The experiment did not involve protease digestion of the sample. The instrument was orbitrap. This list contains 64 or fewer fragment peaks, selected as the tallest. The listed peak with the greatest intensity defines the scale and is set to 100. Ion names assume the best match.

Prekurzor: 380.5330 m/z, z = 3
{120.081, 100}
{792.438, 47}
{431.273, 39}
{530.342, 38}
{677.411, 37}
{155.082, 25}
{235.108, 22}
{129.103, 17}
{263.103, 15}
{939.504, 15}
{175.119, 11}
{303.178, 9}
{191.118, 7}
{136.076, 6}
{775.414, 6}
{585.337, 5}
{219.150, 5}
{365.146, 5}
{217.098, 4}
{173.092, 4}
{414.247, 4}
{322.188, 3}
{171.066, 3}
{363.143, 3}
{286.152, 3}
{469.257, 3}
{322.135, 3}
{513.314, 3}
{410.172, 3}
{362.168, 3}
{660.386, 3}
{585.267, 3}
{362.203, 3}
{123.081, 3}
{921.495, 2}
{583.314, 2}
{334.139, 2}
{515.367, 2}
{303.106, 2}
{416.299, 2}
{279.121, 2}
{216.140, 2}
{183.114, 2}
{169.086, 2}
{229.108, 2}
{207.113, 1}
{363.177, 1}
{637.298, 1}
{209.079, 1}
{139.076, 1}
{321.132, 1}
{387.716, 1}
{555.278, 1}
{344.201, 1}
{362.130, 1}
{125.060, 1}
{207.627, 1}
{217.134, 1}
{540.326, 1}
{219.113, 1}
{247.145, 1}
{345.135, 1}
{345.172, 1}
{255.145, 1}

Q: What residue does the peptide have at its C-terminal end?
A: Arginine, symbol R.

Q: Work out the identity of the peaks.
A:
175.119 y_1
303.178 y_2
431.273 y_3
216.140 y_3(2+)
530.342 y_4
677.411 y_5
792.438 y_6
939.504 y_7
286.152 y_2-17
414.247 y_3-17
207.627 y_3-17(2+)
513.314 y_4-17
660.386 y_5-17
775.414 y_6-17
387.716 y_6-18(2+)
921.495 y_7-18
173.092 a_2
191.118 internal AF-28
219.113 internal AF
219.150 internal FV-28
235.108 internal FD-28
247.145 internal FV
263.103 internal FD
334.139 internal AFD
410.172 internal FDF
120.081 immonium F

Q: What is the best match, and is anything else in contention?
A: EAFDFVKQR (99%)

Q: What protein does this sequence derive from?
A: Dual specificity protein phosphatase 2 (DUSP2, Q05923), residues 282 to 290.

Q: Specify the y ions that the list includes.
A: y1, y2, y3, y4, y5, y6 and y7.

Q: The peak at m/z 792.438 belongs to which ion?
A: The signal at m/z 792.438 corresponds to y_6, namely the last 6 residues (DFVKQR), charge 1+.